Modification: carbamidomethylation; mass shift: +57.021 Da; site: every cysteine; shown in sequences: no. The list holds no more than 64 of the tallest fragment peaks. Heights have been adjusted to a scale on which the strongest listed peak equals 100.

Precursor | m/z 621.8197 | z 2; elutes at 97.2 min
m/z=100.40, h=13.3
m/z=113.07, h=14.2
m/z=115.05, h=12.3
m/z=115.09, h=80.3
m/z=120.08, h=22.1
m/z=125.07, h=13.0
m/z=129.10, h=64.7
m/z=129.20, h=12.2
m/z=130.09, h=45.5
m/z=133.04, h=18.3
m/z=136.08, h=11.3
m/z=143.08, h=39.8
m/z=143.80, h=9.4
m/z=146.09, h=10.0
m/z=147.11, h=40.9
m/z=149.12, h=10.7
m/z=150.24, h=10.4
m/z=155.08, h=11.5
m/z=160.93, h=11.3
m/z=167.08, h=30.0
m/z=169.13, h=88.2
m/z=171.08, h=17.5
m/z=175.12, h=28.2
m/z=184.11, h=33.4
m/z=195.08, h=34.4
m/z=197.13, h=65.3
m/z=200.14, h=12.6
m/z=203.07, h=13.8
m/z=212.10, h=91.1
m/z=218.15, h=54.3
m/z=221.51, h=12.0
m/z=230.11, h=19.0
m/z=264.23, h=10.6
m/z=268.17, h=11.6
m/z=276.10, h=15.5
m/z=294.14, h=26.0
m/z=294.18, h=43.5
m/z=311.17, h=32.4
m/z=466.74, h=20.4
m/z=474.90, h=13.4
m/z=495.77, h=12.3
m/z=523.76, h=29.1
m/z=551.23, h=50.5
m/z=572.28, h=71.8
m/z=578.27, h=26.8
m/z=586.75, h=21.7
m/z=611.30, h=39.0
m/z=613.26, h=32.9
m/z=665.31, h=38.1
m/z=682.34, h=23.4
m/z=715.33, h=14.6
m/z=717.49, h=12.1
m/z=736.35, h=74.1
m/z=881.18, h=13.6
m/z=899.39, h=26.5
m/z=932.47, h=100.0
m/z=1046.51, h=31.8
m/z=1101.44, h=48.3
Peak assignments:
y1-H2O: 129.10
y1-NH3: 130.09
y1: 147.11
a2: 169.13
int PN-CO: 184.11
b2: 197.13
y2-H2O: 200.14
int SD: 203.07
int PN: 212.10
y2: 218.15
int PVA: 268.17
b3-NH3: 294.14
b3: 311.17
y10^2+: 466.74
y11^2+: 523.76
y12^2+: 572.28
y6: 578.27
y7: 665.31
y8: 736.35
y10: 932.47
y11: 1046.51
ID: VPNPVASGTSDAK
Chance of being right: 0.99
Precursor mass error: -0.3 ppm | Bond coverage: 8 of 12 | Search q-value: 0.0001 | Source protein: Major sperm protein (Bm8272, A0A7I4KRB8) | Protein positions: 350-362 | Residues whose order the peaks leave open: P4-V5, G8-D11
Further peaks fit a co-eluting peptide: AASDGCATSEFK/2 at m/z 622.27, with b2 143.08, b3 230.11, y2 294.18, y5 611.30, y6 682.34, y8 899.39, y10 1101.44

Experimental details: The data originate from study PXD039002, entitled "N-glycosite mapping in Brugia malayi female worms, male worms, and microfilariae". The origin of the sample is Brugia malayi. Experimental condition: material: whole worms; time: adult male; treatment: PNGase F deglycosylation in 18O water; extract: total tryptic peptides (no enrichment). Cleaved with trypsin. Tandem mass spectra were obtained on Q Exactive.